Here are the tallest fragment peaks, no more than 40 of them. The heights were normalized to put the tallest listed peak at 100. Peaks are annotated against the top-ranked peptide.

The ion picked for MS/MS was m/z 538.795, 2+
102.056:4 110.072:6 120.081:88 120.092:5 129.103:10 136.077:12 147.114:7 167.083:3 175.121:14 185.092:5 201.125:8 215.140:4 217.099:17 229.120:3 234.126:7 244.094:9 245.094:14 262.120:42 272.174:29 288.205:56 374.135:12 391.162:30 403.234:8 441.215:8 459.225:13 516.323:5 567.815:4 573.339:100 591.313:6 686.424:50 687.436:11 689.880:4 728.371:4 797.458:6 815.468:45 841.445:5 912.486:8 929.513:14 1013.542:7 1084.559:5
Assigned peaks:
102.056 Imm-E
120.081 Imm-F
175.121 y1
201.125 internal-LD-28
229.120 internal-LD
234.126 a2
244.094 internal-NE
245.094 b2-17
262.120 b2
288.205 y2
374.135 b3-17
391.162 b3
403.234 y3
516.323 y4
573.339 y5
686.424 y6
797.458 y7-18
815.468 y7
912.486 y8-17
929.513 y8
Putative peptide: FNEIGLDLR 99%
PTMs: none; Theoretical neutral mass: 1075.5662 Da; Backbone bonds with an ion: 8 of 8; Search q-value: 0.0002; Protein: Uncharacterized protein (C3Y92_01335, A0A4V0YQD8); Observed mass: 1075.575 Da; Order taken from the database: none

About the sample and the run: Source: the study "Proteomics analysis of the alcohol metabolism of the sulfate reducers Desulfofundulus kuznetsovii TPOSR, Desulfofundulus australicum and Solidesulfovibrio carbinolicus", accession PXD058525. The protein sample was treated with trypsin for digestion. Setup: Orbitrap Exploris 480, HCD.